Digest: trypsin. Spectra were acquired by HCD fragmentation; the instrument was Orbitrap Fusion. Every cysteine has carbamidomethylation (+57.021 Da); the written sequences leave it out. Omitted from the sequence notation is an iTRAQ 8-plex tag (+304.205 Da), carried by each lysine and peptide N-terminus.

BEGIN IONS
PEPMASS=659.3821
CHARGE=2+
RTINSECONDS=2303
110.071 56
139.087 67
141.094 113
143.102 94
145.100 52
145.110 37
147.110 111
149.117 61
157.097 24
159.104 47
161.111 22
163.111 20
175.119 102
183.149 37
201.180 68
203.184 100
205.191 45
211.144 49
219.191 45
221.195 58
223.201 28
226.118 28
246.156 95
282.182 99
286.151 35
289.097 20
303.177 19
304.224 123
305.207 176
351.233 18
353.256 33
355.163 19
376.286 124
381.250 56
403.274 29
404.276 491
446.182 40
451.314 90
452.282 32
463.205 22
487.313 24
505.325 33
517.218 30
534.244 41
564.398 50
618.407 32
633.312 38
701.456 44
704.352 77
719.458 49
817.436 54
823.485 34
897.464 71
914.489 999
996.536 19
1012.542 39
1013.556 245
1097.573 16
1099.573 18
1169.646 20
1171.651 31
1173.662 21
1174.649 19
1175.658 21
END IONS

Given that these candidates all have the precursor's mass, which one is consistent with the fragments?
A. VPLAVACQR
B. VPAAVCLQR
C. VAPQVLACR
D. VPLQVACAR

A.

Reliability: almost certain, 99%
Ion assignments: {"y(8)": 914.49, "b(1)": 404.28, "a(1)": 376.29, "y(1)": 175.12, "internal PLA": 282.18, "y(6)": 704.35, "y(8)-NH3": 897.46, "internal PLAV": 381.25, "y(7)": 817.44, "internal PL": 211.14, "y(4)": 534.24, "y(3)-NH3": 446.18, "y(5)": 633.31, "internal PL-CO": 183.15, "y(2)-NH3": 286.15, "internal PLAVA": 452.28, "y(4)-NH3": 517.22, "y(3)": 463.21, "internal CQ": 289.10, "y(2)": 303.18}